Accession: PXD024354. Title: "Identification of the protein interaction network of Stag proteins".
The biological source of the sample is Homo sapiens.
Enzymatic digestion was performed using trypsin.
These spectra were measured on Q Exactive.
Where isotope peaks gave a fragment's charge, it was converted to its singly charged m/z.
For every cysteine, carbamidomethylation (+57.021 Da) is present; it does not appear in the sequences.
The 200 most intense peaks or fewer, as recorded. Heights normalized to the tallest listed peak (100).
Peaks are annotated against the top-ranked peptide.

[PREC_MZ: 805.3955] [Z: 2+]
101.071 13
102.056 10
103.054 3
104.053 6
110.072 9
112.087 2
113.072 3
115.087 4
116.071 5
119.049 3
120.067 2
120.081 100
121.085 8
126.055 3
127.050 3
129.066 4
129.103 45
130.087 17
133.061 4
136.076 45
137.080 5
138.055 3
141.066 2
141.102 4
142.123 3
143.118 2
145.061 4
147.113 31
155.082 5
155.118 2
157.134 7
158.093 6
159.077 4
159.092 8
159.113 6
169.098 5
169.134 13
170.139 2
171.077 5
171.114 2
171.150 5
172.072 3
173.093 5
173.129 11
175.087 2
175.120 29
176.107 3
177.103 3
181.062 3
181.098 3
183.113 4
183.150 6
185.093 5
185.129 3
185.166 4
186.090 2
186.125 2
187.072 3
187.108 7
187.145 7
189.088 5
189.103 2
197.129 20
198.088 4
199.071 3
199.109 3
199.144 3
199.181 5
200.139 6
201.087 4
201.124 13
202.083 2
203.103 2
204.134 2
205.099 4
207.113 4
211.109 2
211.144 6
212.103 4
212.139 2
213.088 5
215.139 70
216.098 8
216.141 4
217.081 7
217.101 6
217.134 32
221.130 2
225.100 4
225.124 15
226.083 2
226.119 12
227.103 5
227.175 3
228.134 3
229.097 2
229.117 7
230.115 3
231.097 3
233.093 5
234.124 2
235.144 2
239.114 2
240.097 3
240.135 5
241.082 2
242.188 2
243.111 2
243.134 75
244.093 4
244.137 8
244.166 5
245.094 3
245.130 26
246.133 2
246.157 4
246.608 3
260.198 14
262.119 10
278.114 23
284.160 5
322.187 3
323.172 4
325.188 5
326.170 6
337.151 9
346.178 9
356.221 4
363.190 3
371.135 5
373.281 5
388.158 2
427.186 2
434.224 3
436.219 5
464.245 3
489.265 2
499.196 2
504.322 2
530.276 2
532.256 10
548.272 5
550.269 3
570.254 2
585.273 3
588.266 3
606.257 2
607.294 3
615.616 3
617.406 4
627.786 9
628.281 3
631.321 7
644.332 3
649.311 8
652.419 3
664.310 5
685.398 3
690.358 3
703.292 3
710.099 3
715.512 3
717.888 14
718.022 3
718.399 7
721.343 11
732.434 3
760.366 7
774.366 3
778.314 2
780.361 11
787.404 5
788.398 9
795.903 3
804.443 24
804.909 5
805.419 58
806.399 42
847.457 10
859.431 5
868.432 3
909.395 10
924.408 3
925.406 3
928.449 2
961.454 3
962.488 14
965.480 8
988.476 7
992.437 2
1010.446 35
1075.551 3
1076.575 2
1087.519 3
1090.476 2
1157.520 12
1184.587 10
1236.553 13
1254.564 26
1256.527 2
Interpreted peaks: y1 +K (147.11); y3 +SE (363.19); y4 +A (434.22); y5 +N (548.27); y6 +T (649.31); y7 +M (780.36); y8 +E (909.40); y9 +T (1010.45); y10 +F (1157.52); y11 +P (1254.56); y11++ (627.79); b2 +EL (243.13); b3 +I (356.22); b8 (961.45); y1-H2O (129.10); y1-NH3 (130.09); y9-H2O (992.44); y10-H2O++ (570.25); y11-H2O (1236.55); b2-H2O (225.12); a1 (102.06); a2 (215.14); internal PFT (346.18); internal PFTEM (606.26); immonium M (104.05); immonium F (120.08); immonium F isotope (121.09); a2 isotope (216.14); b2 isotope (244.14)
Candidate: ELIPFTEMTNASEK [99%]
Modifications: none
Calculated monoisotopic mass: 1608.7705 Da
Error: +3.7 ppm
Intensity explained: 35%
Source protein: Probable helicase senataxin (SETX, Q7Z333)
Location: 895-908
Protein's organism: Homo sapiens
Measured neutral mass: 1608.776 Da
Stretches of unproven order: E1-L2, S12-E13